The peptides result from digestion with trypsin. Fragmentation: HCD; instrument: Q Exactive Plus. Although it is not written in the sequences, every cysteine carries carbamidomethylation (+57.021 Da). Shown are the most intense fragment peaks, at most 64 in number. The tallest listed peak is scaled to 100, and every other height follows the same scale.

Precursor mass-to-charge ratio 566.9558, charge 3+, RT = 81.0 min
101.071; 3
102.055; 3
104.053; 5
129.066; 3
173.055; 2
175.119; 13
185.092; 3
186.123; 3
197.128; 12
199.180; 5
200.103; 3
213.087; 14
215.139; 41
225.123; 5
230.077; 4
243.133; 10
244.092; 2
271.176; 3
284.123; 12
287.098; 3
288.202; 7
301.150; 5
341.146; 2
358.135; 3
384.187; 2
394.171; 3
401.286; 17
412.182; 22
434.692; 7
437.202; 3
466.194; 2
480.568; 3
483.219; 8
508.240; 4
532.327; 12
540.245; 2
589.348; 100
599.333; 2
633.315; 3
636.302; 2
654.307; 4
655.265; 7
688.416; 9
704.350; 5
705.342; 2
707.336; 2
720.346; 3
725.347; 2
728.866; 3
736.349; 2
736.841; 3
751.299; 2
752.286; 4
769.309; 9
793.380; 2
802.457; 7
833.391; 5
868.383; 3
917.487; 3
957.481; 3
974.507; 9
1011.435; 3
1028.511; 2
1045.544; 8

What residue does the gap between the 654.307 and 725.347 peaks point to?
Taking the difference yields 71.040, in agreement with alanine (A), residue mass 71.037.

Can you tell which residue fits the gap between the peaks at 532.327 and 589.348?
The difference is 57.021, which corresponds to glycine (G), residue mass 57.021.

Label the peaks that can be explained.
175.119	y1+ +R
288.202	y2+ +L
401.286	y3+ +L
532.327	y4+ +M
589.348	y5+ +G
688.416	y6+ +V
802.457	y7+ +N
917.487	y8+ +D
974.507	y9+ +G
1045.544	y10+ +A
728.866	y14++
243.133	b2+ +EL
654.307	b6+
725.347	b7+ +A
1011.435	b10+ +GDN
271.176	y2-NH3+
957.481	y9-NH3+
1028.511	y10-NH3+
720.346	y14-NH3++
225.123	b2-H2O+
437.202	b4-H2O+
508.240	b5-H2O+
636.302	b6-H2O+
707.336	b7-H2O+
102.055	a1+
215.139	a2+
129.066	int(AG)
173.055	int(GD)
185.092	int(PD-CO)
200.103	int(AQ)
213.087	int(PD)
230.077	int(DN)
244.092	int(AGD)
284.123	int(PDA)
287.098	int(GDN)
358.135	int(AGDN)
412.182	int(PDAQ)
483.219	int(PDAQA)
101.071	immonium Q
104.053	immonium M

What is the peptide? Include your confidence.
ELPDAQAGDNVGMLLR 0.99

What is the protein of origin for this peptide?
Elongation factor Tu (AXG93_1052s1180, A0A176VVX8), residues 387 to 402; number of other genes with the same peptide: 1.